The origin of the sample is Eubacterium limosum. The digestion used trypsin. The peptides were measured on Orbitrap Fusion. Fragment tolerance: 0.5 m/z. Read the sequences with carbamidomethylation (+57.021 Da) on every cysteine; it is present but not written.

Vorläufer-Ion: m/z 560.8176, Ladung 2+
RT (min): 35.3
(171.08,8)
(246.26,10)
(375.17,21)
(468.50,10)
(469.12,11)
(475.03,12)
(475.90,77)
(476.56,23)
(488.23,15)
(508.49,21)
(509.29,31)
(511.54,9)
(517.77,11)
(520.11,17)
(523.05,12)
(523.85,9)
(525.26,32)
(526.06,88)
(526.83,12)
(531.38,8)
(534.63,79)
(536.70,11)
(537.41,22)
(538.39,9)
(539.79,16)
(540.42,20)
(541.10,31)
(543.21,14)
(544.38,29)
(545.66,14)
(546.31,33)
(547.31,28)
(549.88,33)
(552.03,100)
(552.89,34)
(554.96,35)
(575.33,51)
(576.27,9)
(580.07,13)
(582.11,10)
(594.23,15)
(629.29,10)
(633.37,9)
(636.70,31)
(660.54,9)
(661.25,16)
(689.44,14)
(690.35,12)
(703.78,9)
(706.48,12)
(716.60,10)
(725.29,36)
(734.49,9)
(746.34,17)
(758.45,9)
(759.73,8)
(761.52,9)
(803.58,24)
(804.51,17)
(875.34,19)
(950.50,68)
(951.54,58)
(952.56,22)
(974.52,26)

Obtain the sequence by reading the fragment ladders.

The precursor at m/z 560.8176 with charge 2+ has a neutral mass of 1119.621 Da.

y ions read from the C-terminal end; the starting point is water plus a proton (19.018):
y2 246.26: +227.24 = a gap that fits A + R, or K/Q + V, or L/I + N (order open)
y3 375.17: +128.91 = E
y4 488.23: +113.06 = L/I
y5 575.33: +87.10 = S
y7 803.58: +228.25 = a gap that fits D + L/I, or E + V, or M + P, or N + N (order open)
y8 950.50: +146.92 = F
From the last y ion up to MH+: 170.13 = a gap that fits A + V, or G + L/I (order open)

Reading the b ions from the N-terminus, with a proton (1.007) as the start:
b2 171.08: +170.07 = a gap that fits A + V, or G + L/I (order open)
b(n) 546.31: +375.23 = an open gap
b(n) 633.37: +87.06 = S
b(n) 746.34: +112.97 = L/I
b(n) 974.52: +228.18 = a gap that fits D + L/I, or E + V, or M + P, or N + N (order open)
From the last b ion to the whole peptide (MH+, less water): 128.10 = K/Q

The complement of y 246.26 lies 99.14 from b 974.52: V

So far the sequence reads <170.07>F<228.25>SLEV(K/Q), with masses in place of the unread parts. Leu and Ile weigh the same, so both are written L.

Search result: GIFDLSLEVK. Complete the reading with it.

Gap 170.07 -> GI (170.106)
Gap 228.25 -> DL (228.111)
The whole peptide comes to 1119.618 Da, against 1119.621 measured.

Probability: 99%
Fragment ions: prec-18^2+ at 552.03 | y8^2+ at 475.90 | y8 at 950.50 | y5 at 575.33 | b5 at 546.31 | b9 at 974.52 | y7 at 803.58 | y3 at 375.17 | b7 at 746.34 | y4 at 488.23 | y2 at 246.26 | y5 13C at 576.27 | b6 at 633.37 | b2 at 171.08